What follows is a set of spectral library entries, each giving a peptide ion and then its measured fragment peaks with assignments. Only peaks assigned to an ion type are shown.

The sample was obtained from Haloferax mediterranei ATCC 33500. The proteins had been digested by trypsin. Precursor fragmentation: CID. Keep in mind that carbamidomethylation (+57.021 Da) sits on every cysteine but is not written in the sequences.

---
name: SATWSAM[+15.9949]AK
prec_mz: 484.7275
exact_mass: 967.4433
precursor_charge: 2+
mzs: [405.695, 476.225, 523.258, 159.077, 709.324, 131.081, 475.723, 810.369, 436.215, 60.044, 645.336, 428.190, 74.060, 173.091, 365.186, 288.136, 505.252]
intensities: [999, 868, 769, 710, 708, 629, 509, 388, 379, 304, 258, 238, 227, 168, 105, 98, 80]
assignment: ["y(7)++", "prec-NH3++", "y(5)", "b(2)", "y(6)", "a(2)", "prec-H2O++", "y(7)", "y(4)", "a(1)", "y(6)-CH4SO", "b(4)-H2O", "immonium T", "int. AT", "y(3)", "int. TW", "y(5)-H2O"]
Match probability: 0.98

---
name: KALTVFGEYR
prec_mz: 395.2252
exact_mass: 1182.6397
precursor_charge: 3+
mzs: [120.080, 72.080, 84.080, 524.246, 671.316, 338.183, 414.269, 513.341, 86.095, 175.120, 334.142, 205.097, 327.152, 295.211, 385.243, 467.226, 74.060, 327.647, 225.109]
intensities: [999, 614, 442, 391, 319, 225, 212, 201, 172, 152, 139, 121, 108, 105, 80, 79, 74, 67, 64]
assignment: ["immonium F", "immonium V", "immonium K-NH3", "y(4)", "y(5)", "y(2)", "b(4)", "b(5)", "immonium L/I", "y(1)", "int. FGE", "int. FG", "y(5)-H2O++", "b(3)-H2O", "int. ALTV", "y(3)", "immonium T", "y(5)-NH3++", "y(3)-H2O++"]
Match probability: 0.90

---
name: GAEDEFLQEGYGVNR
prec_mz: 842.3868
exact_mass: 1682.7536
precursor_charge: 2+
mzs: [445.251, 289.163, 502.180, 1035.519, 922.434, 373.132, 794.379, 175.119, 1182.586, 649.242, 665.335, 392.145, 86.097, 890.393, 762.331, 315.129, 428.219, 608.314, 872.380, 713.841, 484.172, 734.333, 777.361]
intensities: [999, 879, 798, 781, 722, 668, 459, 428, 414, 393, 384, 341, 322, 307, 271, 177, 174, 172, 155, 154, 133, 130, 125]
assignment: ["y(4)", "y(2)", "b(5)", "y(9)", "y(8)", "b(4)", "y(7)", "y(1)", "y(10)", "b(6)", "y(6)", "int. DEF", "immonium L/I", "b(8)", "b(7)", "int. QEG", "y(4)-NH3", "y(5)", "b(8)-H2O", "y(12)++", "b(5)-H2O", "a(7)", "y(7)-NH3"]
Match probability: 0.99

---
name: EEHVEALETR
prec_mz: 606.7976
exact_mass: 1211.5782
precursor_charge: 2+
mzs: [597.790, 477.755, 276.166, 718.375, 817.434, 396.153, 518.292, 110.069, 495.215, 542.280, 366.175, 572.296, 589.326, 368.158, 954.487, 938.417, 937.411, 469.238]
intensities: [999, 383, 369, 359, 313, 204, 145, 144, 125, 90, 84, 81, 78, 74, 63, 57, 55, 49]
assignment: ["prec-H2O++", "y(8)++", "y(2)", "y(6)", "y(7)", "b(3)", "y(4)", "immonium H", "b(4)", "y(9)++", "int. EHV", "y(5)-NH3", "y(5)", "a(3)", "y(8)", "b(8) isotope", "b(8)", "y(8)-NH3++"]
Match probability: 0.99